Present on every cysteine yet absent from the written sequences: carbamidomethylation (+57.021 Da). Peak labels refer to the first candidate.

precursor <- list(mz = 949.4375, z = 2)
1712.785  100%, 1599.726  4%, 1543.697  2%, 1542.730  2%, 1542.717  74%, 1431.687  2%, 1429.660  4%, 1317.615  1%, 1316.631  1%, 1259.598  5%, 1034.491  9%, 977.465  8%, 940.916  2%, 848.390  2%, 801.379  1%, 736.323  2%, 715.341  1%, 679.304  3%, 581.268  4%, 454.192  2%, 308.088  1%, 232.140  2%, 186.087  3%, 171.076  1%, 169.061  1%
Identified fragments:
232.140: y2
581.268: y5
977.465: y9
1034.491: y10
1259.598: y12
1316.631: y13
1429.660: y14
715.341: y14++
1542.717: y15
1599.726: y16
1712.785: y17
186.087: b2
736.323: b8
1317.615: b14
848.390: y17-NH3++
169.061: b2-NH3
940.916: precursor-NH3++
171.076: internal P(+15.99)G
454.192: internal P(+15.99)GP(+15.99)P(+15.99)G
Likeliest peptide: GQP(+15.99)GP(+15.99)P(+15.99)GPQGP(+15.99)P(+15.99)GIGYEGR - 0.75; else something else - 0.25

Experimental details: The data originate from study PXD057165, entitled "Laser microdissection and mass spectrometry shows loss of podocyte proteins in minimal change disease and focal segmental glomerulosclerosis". The sample was taken from Homo sapiens. Peptides were generated by digestion with trypsin. The instrument was Q Exactive.